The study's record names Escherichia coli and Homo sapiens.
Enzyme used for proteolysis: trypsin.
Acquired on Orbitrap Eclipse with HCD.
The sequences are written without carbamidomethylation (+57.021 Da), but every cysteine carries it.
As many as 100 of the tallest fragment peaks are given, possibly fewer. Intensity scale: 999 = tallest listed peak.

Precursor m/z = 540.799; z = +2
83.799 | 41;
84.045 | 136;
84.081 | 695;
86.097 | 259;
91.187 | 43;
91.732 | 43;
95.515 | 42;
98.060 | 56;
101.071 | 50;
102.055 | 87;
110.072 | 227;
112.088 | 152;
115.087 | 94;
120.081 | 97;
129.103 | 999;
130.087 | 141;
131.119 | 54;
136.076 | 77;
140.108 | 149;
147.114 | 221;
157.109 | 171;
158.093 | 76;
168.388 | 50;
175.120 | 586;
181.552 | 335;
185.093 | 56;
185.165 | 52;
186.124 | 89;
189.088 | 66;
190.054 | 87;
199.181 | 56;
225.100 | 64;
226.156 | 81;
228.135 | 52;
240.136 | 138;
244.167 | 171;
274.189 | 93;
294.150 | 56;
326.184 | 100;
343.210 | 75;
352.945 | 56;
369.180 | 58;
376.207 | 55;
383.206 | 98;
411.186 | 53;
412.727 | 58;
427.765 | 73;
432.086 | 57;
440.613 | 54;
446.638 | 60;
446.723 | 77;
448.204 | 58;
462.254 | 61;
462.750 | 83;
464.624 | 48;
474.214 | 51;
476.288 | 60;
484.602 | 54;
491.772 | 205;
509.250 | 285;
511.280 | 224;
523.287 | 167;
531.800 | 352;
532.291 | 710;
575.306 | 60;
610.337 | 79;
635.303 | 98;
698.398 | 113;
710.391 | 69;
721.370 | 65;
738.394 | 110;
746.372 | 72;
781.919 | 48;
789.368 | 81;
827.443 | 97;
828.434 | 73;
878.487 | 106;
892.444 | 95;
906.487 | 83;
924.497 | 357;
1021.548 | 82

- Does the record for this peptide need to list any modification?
  Negative.

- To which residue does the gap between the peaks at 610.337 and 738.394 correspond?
  For a gap of 128.057, the match is glutamine (Q), with residue mass 128.059.

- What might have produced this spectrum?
  RPELNQPAR
Assignment confidence: 99%
Runners-up: none in contention

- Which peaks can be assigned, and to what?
  84.045 Imm-E-18, 86.097 Imm-L/I, 101.071 Imm-Q, 102.055 Imm-E, 112.088 Imm-R-17, 157.109 y1-18, 158.093 y1-17, 175.120 y1, 240.136 b4-17(2+), 326.184 y3-17, 343.210 y3, 383.206 b3, 462.750 y8(2+), 531.800 prec-18(2+), 532.291 prec-17(2+), 610.337 b5, 698.398 y6, 721.370 b6-17, 738.394 b6, 827.443 y7, 878.487 a8, 906.487 b8, 924.497 y8

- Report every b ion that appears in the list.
  b3, b5, b6 and b8.

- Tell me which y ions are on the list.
  y1, y3, y6, y7 and y8.

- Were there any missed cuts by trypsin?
  The peptide contains none.